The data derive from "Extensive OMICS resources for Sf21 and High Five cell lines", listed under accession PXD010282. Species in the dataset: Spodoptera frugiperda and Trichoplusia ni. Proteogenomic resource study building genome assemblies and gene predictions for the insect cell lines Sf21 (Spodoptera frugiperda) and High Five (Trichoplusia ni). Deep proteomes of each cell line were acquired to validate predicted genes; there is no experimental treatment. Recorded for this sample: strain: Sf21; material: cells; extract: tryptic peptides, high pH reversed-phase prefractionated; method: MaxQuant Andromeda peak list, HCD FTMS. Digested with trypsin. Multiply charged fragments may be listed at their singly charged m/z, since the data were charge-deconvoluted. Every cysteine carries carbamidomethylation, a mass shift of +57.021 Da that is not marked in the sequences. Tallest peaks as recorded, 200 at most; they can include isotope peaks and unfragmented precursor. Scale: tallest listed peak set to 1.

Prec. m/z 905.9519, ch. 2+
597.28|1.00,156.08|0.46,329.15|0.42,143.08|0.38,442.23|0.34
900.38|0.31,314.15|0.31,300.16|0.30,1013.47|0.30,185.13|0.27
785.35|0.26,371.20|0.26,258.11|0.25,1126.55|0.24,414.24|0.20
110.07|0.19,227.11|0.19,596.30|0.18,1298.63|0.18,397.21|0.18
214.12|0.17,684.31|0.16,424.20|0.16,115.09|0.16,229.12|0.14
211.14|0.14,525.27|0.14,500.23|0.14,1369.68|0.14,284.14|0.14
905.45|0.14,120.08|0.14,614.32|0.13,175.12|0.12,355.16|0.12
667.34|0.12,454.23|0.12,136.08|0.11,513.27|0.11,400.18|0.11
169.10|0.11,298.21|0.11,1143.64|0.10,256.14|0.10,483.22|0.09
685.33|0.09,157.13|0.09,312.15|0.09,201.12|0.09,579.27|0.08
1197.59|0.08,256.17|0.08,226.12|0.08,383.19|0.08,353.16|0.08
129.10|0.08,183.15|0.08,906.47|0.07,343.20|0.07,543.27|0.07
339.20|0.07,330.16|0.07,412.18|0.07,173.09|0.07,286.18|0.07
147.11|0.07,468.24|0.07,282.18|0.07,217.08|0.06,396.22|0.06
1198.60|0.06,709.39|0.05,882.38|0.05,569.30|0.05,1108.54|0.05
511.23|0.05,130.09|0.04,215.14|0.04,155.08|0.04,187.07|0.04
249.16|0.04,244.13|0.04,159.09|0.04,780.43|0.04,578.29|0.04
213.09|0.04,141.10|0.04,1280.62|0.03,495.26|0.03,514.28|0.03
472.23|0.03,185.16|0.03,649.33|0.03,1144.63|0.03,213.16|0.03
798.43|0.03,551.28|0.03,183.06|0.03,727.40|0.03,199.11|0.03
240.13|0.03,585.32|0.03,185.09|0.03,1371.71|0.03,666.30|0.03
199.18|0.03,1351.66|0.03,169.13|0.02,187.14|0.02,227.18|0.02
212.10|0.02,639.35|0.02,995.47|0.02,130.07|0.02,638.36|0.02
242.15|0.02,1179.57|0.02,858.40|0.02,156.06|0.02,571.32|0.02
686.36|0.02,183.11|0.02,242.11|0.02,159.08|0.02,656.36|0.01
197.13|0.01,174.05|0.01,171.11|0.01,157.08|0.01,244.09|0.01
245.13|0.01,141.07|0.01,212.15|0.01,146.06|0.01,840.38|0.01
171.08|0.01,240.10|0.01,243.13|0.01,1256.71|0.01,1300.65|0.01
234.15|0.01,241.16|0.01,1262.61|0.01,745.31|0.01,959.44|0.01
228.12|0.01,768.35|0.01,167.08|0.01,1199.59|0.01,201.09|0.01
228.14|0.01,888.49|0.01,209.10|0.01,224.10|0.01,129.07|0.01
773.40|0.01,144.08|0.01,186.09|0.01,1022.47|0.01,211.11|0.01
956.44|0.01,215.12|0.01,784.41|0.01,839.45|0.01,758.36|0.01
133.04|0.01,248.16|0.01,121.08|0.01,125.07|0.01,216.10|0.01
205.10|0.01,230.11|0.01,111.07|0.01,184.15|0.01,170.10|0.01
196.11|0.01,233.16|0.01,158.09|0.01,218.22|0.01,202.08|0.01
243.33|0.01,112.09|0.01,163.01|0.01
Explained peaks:
* 156.08 = y1+
* 227.11 = y2+
* 314.15 = y3+
* 500.23 = y4+
* 597.28 = y5+
* 684.31 = y6+
* 785.35 = y7+
* 900.38 = y8+
* 1013.47 = y9+
* 1126.55 = y10+
* 1197.59 = y11+
* 1298.63 = y12+
* 1369.68 = y13+
* 685.33 = y13++
* 143.08 = b2+
* 214.12 = b3+
* 329.15 = b4+
* 442.23 = b5+
* 513.27 = b6+
* 614.32 = b7+
* 798.43 = b9+
* 209.10 = y2-H2O+
* 579.27 = y5-H2O+
* 666.30 = y6-H2O+
* 882.38 = y8-H2O+
* 995.47 = y9-H2O+
* 1108.54 = y10-H2O+
* 1179.57 = y11-H2O+
* 1280.62 = y12-H2O+
* 1351.66 = y13-H2O+
* 125.07 = b2-H2O+
* 196.11 = b3-H2O+
* 495.26 = b6-H2O+
* 596.30 = b7-H2O+
* 667.34 = b8-H2O+
* 780.43 = b9-H2O+
* 115.09 = a2+
* 414.24 = a5+
* 141.07 = internal SA-H2O
* 155.08 = internal AT-H2O
* 157.13 = internal LA-CO
* 159.08 = internal SA
* 167.08 = internal SP-H2O
* 173.09 = internal AT
* 185.09 = internal SP
* 185.13 = internal LA
* 187.07 = internal AD
* 199.18 = internal LL-CO
* 201.12 = internal DL-CO
* 217.08 = internal DT
* 226.12 = internal ATA-H2O
* 227.18 = internal LL
* 229.12 = internal DL
* 244.13 = internal ATA
* 256.14 = internal PW-CO
* 258.11 = internal AAD
* 284.14 = internal PW
* 286.18 = internal LAT
* 298.21 = internal ALL
* 300.16 = internal ADL
* 330.16 = internal LDT
* 110.07 = Imm-H
* 159.09 = Imm-W
* 111.07 = Imm-H M+1
* 144.08 = b2+ M+1
* 157.08 = y1+ M+1
* 215.12 = b3+ M+1
* 228.12 = y2+ M+1
Likeliest peptide: AAADLATALLDTSPWSAH (confident, 99%)
Mods: none | Formula: C80H123N21O27 | Calculated monoisotopic mass: 1809.8897 Da | Mass error: -0.3 ppm | Share of listed intensity explained: 65% | Bond coverage: 16 of 17 | Measured neutral mass: 1809.889 Da | Stretches of unproven order: none